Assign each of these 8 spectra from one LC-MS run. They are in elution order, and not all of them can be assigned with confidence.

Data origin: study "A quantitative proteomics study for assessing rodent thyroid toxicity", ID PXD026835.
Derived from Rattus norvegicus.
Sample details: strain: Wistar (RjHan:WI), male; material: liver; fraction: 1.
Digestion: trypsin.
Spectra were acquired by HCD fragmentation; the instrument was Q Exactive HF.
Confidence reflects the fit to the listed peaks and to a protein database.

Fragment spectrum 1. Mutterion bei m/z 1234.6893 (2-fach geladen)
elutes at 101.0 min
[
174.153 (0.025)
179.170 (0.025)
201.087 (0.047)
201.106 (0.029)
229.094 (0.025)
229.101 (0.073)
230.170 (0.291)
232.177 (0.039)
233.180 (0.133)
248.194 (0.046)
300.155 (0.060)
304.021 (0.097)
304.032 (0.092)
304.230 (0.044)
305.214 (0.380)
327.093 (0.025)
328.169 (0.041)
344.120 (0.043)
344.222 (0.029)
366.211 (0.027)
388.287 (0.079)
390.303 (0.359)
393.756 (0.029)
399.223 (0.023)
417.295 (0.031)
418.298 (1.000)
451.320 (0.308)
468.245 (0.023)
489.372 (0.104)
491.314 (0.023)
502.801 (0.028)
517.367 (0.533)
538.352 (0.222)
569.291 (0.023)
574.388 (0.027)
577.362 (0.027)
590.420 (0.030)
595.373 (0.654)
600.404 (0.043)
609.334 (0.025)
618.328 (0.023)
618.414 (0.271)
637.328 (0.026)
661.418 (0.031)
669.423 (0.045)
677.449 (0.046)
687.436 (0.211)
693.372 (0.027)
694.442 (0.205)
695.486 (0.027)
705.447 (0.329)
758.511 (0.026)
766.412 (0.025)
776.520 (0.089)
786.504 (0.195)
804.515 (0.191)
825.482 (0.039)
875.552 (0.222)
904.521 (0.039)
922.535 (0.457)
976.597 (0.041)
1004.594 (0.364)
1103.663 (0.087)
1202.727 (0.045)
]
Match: [TMTpro]-LVTSVAEVVNNDPMVGSK[TMTpro] selected as M+1
P(correct): 95%
Backbone bonds with an ion: 15 of 17; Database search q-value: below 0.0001
Interpreted peaks:
201.087  internal AE
201.106  internal PM-CO
229.094  internal NN
229.101  internal PM
300.155  internal VAE
305.214  whole tag
328.169  internal PMV
344.120  internal NND
390.303  a1
399.223  internal VAEV
418.298  b1
451.320  y1
489.372  a2
517.367  b2
538.352  y2
577.362  y3-H2O
590.420  a3
595.373  y3
600.404  b3-H2O
618.414  b3
677.449  a4
687.436  b4-H2O
694.442  y4
705.447  b4
776.520  a5
786.504  b5-H2O
804.515  b5
825.482  y5
875.552  b6
904.521  y6-H2O
922.535  y6
976.597  a7
1004.594  b7
1103.663  b8
1202.727  b9

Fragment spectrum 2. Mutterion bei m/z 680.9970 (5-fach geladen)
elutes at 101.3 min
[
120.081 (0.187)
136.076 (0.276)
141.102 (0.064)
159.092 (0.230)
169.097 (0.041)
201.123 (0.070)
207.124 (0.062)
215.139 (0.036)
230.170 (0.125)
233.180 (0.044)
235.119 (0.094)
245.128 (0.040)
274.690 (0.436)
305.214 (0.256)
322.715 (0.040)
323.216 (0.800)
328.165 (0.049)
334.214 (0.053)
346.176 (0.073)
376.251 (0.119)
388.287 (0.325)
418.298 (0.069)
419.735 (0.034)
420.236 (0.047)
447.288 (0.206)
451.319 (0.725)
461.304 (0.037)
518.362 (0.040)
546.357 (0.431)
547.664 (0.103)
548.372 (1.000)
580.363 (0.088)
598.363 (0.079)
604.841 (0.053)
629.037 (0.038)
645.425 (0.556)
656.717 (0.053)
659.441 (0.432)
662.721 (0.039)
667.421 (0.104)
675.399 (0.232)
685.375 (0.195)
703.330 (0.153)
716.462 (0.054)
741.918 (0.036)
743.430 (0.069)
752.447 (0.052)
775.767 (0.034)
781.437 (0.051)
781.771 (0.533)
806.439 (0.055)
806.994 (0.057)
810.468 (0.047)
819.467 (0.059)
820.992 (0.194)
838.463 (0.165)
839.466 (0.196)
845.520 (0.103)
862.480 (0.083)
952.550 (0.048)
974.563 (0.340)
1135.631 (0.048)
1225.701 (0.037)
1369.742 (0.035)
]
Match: [TMTpro]-AAVLWEPHK[TMTpro]PFTIEDIEVAPPK[TMTpro] selected as M+1
P(correct): 99%
Backbone bonds with an ion: 18 of 21; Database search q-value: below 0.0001
Interpreted peaks:
120.081  imm(F)
141.102  internal AP-CO
159.092  imm(W)
169.097  internal AP
207.124  internal PH-CO
215.139  internal TI
235.119  internal PH
245.128  internal PF
274.690  y2²⁺
305.214  whole tag
323.216  y3²⁺
328.165  internal PFT-H2O
346.176  internal PFT
376.251  b1
447.288  b2
451.319  y1
518.362  a3
546.357  b3
547.664  b9³⁺
548.372  y2
604.841  b8²⁺
629.037  b11³⁺
645.425  y3
659.441  b4
662.721  b12³⁺
667.421  internal PHK[TMTpro]
703.330  internal PFTIED
716.462  y4
743.430  b14³⁺
781.771  b15³⁺
819.467  b16³⁺
820.992  b9²⁺
845.520  b5
862.480  b17³⁺
974.563  b6

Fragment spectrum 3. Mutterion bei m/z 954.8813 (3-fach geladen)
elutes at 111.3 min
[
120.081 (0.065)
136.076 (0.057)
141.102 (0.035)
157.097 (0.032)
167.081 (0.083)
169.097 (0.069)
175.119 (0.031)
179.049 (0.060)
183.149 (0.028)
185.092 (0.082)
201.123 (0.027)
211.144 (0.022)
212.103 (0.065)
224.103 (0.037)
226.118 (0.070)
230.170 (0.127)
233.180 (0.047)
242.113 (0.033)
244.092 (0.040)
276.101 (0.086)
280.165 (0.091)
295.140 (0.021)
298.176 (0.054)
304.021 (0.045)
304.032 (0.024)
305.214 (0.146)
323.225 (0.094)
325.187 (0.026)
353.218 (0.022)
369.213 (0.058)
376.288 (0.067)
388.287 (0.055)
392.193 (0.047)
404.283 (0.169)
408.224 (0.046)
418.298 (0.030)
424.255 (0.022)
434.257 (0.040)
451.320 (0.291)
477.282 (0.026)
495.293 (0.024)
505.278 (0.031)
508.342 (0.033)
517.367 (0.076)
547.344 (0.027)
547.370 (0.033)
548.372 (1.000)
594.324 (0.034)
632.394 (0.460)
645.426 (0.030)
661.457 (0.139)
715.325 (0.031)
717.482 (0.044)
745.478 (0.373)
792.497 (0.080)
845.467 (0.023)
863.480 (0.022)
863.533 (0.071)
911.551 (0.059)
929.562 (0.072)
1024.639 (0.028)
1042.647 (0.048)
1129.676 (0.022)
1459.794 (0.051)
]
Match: [TMTpro]-VLDLPSLSSQDPAGP[Oxidation]SLAMLPK[TMTpro] selected as M+2
P(correct): 40%
Could also be: [TMTpro]-VLDLPSLSSQDP[Oxidation]AGPSLAMLPK[TMTpro] selected as M+2 (prob. 35%); [TMTpro]-VLDLPSLSSQDPAGPSLAM[Oxidation]LPK[TMTpro] selected as M+2 (prob. 10%)
The site of the modification is ambiguous.
Interpreted peaks under the best match:
141.102  internal PA-CO
157.097  internal PS-CO
167.081  internal PS-H2O
169.097  internal PA
183.149  internal LP-CO
185.092  internal PS
201.123  internal SL
211.144  internal LP
226.118  internal PAG
242.113  internal AGP[Oxidation]
244.092  internal QD
280.165  internal LPS-H2O
298.176  internal LPS
305.214  whole tag
376.288  a1
404.283  b1
451.320  y1
517.367  b2
548.372  y2
632.394  b3
661.457  y3
717.482  a4
745.478  b4
792.497  y4
863.533  y5
911.551  b6-H2O
929.562  b6
1024.639  b7-H2O
1042.647  b7
1129.676  b8
1459.794  b11

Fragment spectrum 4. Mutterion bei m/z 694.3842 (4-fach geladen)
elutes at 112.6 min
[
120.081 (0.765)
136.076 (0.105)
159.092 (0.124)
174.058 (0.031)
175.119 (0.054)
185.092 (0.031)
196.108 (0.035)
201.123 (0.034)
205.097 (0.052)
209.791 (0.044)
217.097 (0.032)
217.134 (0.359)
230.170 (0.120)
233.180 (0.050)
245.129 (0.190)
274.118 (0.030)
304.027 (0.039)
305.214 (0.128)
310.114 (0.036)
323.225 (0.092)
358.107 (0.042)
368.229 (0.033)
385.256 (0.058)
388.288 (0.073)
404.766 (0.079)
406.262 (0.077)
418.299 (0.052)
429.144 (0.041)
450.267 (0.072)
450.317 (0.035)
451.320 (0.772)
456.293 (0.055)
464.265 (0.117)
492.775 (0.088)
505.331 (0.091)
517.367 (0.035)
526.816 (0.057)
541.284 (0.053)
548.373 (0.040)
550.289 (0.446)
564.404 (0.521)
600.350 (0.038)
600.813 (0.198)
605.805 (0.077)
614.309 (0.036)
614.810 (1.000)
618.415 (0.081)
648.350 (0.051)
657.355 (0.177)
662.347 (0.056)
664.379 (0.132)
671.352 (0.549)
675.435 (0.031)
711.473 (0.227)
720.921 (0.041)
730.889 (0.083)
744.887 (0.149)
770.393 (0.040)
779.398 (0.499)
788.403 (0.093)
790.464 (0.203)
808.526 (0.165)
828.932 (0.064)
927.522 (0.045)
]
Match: [TMTpro]-TVIGDHGDELFSVFGSPFLK[TMTpro] selected as M+1
P(correct): 50%
Could also be: [TMTpro]-TVIGDHGDEIFSVFGSPFLK[TMTpro] selected as M+1 (prob. 50%)
The sequence fits with Ile and with Leu.
Interpreted peaks under the best match:
120.081  imm(F)
185.092  internal SP
205.097  internal FG
217.134  internal PF-CO
245.129  internal PF
305.214  whole tag
310.114  internal GDH
404.766  y4²⁺
406.262  b1
451.320  y1
464.265  b6²⁺
492.775  b7²⁺
505.331  b2
541.284  b8-H2O²⁺
550.289  b8²⁺
564.404  y2
605.805  b9-H2O²⁺
614.810  b9²⁺
618.415  b3
662.347  b10-H2O²⁺
671.352  b10²⁺
675.435  b4
711.473  y3
744.887  b11²⁺
779.398  b12-H2O²⁺
788.403  b12²⁺
790.464  b5
808.526  y4
828.932  b13-H2O²⁺
927.522  b6

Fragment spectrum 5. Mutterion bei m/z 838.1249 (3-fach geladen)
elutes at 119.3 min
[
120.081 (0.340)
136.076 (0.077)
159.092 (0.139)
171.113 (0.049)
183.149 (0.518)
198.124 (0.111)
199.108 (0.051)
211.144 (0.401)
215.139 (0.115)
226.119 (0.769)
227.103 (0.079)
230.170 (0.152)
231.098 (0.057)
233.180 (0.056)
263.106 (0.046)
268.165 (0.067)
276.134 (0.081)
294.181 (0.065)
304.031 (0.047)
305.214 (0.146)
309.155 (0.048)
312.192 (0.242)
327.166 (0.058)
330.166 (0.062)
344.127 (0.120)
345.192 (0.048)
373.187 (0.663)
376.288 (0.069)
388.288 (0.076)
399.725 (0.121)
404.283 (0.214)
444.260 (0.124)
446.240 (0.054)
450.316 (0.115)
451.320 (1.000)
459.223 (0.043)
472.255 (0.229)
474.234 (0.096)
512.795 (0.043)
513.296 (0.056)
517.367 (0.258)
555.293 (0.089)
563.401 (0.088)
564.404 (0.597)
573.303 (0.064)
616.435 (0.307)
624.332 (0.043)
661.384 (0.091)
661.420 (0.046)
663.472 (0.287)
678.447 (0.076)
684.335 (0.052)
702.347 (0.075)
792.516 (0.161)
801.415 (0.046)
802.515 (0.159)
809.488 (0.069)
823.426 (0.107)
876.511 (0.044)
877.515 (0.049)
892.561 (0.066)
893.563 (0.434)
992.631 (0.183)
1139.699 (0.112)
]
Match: [TMTpro]-VLVWPMDFSHWMNIK[TMTpro] selected as M+1
P(correct): 99%
Backbone bonds with an ion: 8 of 14; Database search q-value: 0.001
Interpreted peaks:
120.081  imm(F)
159.092  imm(W)
305.214  whole tag
344.127  internal PMD
376.288  a1
404.283  b1
451.320  y1
517.367  b2
564.404  y2
616.435  b3
661.420  y3-NH3
678.447  y3
802.515  b4
809.488  y4

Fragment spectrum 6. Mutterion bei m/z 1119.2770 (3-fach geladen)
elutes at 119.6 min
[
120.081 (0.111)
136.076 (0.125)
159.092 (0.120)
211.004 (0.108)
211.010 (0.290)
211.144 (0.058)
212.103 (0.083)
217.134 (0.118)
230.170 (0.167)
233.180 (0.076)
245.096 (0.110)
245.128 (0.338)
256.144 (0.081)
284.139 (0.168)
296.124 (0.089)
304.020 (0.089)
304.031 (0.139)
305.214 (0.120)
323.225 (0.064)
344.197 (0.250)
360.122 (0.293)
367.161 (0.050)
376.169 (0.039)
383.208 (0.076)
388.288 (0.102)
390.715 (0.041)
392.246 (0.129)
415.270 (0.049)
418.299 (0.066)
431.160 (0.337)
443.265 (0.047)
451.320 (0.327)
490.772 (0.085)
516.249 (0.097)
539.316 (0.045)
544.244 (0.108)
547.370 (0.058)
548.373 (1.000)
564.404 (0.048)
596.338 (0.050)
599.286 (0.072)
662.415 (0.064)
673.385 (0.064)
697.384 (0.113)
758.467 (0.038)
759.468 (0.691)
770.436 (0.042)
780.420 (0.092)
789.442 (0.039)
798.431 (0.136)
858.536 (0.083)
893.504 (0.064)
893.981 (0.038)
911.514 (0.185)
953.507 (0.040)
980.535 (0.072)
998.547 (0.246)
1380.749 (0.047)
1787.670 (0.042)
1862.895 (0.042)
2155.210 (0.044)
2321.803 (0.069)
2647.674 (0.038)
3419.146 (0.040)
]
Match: [TMTpro]-SFGTTISPWVVPMDALM[Oxidation]PFVVPNPK[TMTpro] selected as M+1
P(correct): 60%
Could also be: [TMTpro]-SFGTTISPWVVPM[Oxidation]DALMPFVVPNPK[TMTpro] selected as M+1 (prob. 35%)
The site of the modification is ambiguous.
Interpreted peaks under the best match:
120.081  imm(F)
159.092  imm(W)
212.103  internal PN
217.134  internal PF-CO
245.096  internal M[Oxidation]P
245.128  internal PF
256.144  internal PW-CO
284.139  internal PW
305.214  whole tag
344.197  internal PFV
383.208  internal PWV
392.246  b1
443.265  internal PFVV
451.320  y1
539.316  b2
548.373  y2
596.338  b3
662.415  y3
697.384  b4
759.468  y4
770.436  a5
780.420  b5-H2O
798.431  b5
858.536  y5
893.504  b6-H2O
911.514  b6
980.535  b7-H2O
998.547  b7
1380.749  b10

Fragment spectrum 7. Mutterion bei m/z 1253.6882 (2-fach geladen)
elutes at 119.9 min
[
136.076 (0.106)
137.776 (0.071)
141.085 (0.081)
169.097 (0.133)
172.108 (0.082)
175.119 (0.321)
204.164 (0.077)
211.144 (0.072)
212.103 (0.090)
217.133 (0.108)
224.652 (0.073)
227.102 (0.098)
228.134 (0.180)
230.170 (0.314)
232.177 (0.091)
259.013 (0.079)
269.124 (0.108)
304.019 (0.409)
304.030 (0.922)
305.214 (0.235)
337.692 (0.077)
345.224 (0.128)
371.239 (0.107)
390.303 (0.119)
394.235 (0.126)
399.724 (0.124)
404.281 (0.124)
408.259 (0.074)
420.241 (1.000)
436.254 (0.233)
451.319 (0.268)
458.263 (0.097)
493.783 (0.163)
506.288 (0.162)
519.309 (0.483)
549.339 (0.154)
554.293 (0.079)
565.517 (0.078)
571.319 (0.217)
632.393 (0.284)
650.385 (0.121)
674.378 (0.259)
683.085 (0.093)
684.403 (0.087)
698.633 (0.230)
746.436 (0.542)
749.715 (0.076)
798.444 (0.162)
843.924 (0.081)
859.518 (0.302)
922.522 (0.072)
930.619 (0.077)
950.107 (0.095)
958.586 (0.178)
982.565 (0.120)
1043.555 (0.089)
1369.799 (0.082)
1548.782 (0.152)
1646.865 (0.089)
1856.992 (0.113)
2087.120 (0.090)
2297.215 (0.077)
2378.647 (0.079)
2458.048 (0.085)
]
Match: [TMTpro]-DVLNLVYLC[Carbamidomethyl]EALNLPEVAR selected as M+1
P(correct): 99%
Backbone bonds with an ion: 12 of 18; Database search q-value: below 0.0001
Interpreted peaks:
136.076  imm(Y)
175.119  y1
305.214  whole tag
345.224  y3
420.241  b1
519.309  b2
554.293  y5-NH3
571.319  y5
632.393  b3
684.403  y6
746.436  b4
798.444  y7
859.518  b5
958.586  b6
982.565  y9
1646.865  y14

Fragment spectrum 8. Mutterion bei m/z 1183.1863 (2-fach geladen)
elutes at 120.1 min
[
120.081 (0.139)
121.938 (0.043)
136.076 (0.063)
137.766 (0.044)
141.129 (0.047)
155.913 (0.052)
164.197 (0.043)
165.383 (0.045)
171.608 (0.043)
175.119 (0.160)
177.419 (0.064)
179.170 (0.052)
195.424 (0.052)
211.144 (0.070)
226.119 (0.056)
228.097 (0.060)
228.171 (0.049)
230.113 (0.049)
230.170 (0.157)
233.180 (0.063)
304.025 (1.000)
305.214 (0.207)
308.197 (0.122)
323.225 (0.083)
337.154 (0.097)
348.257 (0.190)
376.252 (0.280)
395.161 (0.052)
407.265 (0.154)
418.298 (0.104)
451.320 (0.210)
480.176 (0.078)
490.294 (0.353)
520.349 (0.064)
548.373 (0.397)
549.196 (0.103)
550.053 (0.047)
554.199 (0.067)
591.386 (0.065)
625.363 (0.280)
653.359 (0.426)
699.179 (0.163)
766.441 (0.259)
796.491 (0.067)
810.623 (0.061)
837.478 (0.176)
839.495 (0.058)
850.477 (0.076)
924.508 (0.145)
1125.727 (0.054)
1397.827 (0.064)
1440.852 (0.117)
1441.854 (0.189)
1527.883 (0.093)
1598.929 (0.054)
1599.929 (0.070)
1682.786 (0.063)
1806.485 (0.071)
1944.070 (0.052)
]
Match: [TMTpro]-ANYLASPPLVIAYAIAGTVR selected as M+1
P(correct): 90%
Backbone bonds with an ion: 8 of 19; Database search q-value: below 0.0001
Interpreted peaks:
136.076  imm(Y)
175.119  y1
230.113  internal AGT
305.214  whole tag
308.197  internal PPL
348.257  a1
376.252  b1
407.265  internal PPLV
490.294  b2
520.349  internal PPLVI
591.386  internal PPLVIA
625.363  a3
653.359  b3
766.441  b4
837.478  b5
850.477  y8
924.508  b6
1440.852  y14
1441.854  y14 M+1
1527.883  y15
1598.929  y16
1599.929  y16 M+1